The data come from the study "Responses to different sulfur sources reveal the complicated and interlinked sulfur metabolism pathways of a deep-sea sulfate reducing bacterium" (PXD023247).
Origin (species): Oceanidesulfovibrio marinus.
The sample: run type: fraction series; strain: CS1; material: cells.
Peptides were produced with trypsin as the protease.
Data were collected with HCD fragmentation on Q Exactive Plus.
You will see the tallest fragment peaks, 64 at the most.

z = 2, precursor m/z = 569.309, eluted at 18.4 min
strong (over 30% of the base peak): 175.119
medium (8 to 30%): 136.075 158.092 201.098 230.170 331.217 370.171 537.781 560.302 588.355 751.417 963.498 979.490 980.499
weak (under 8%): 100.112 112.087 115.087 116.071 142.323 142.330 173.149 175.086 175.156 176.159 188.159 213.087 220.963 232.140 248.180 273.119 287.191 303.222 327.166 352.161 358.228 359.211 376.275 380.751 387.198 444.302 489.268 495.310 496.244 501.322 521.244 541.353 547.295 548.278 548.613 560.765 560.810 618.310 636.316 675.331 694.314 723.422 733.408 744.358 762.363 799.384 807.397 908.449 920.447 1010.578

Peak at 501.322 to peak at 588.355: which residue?
Taking the difference yields 87.033, in agreement with serine (S), residue mass 87.032.

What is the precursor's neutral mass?
The neutral mass is 1136.603 Da, from (m/z − 1.00728) × 2.

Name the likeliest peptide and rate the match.
(tmt)-TLGSYPDR
Confidence in the match: confident

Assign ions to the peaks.
175.119 y(1), 387.198 y(3), 694.314 y(6), 807.397 y(7), 331.217 b(1), 444.302 b(2), 501.322 b(3), 588.355 b(4), 751.417 b(5), 963.498 b(7), 158.092 y(1)-NH3, 273.119 y(2)-NH3, 370.171 y(3)-NH3, 733.408 b(5)-H2O, 303.222 a(1), 723.422 a(5), 560.302 precursor-H2O^2+, 213.087 internal PD, 112.087 R-NH3 immonium, 136.075 Y immonium, 230.170 intact tag